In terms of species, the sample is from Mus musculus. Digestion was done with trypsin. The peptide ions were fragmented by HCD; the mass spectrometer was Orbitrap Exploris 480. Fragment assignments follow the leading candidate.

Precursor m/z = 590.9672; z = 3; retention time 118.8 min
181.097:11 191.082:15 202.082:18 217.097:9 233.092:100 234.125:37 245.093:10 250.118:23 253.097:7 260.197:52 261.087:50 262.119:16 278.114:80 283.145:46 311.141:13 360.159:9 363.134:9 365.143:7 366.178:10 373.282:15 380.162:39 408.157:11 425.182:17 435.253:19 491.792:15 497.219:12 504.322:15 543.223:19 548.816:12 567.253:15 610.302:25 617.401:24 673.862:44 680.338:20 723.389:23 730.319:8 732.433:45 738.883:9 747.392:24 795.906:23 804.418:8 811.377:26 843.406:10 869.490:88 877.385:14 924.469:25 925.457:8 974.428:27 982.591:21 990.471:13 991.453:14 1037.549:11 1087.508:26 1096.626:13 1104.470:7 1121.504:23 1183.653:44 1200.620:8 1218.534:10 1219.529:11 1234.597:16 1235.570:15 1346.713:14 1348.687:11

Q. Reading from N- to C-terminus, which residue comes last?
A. K, lysine.

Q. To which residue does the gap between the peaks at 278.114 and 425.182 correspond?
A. Measured gap 147.068 versus residue mass 147.068: a match to phenylalanine (F).

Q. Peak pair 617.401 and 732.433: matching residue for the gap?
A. Between the peaks lies a gap of 115.032, matching aspartate (D), for which the residue mass is 115.027.

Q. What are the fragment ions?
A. 260.20 [y2 +LK]; 373.28 [y3 +L]; 504.32 [y4 +M]; 617.40 [y5 +I]; 732.43 [y6 +D]; 869.49 [y7 +H]; 435.25 [y7++]; 491.79 [y8++ +L]; 1096.63 [y9 +N]; 548.82 [y9++]; 1183.65 [y10 +S]; 1346.71 [y11 +Y]; 673.86 [y11++]; 747.39 [y12++ +F]; 804.42 [y13++ +N]; 278.11 [b2 +YN]; 425.18 [b3 +F]; 738.88 [y12-NH3++]; 795.91 [y13-NH3++]; 261.09 [b2-NH3]; 408.16 [b3-NH3]; 250.12 [a2]; 202.08 [internal-SN]; 234.13 [internal-NF-CO]; 262.12 [internal-NF]; 283.15 [internal-FY-CO]; 311.14 [internal-FY]; 360.16 [internal-DIM]; 366.18 [internal-LHD]; 497.22 [internal-HDIM]

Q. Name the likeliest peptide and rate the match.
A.
- YNFYSNLHDIMLLK (very high)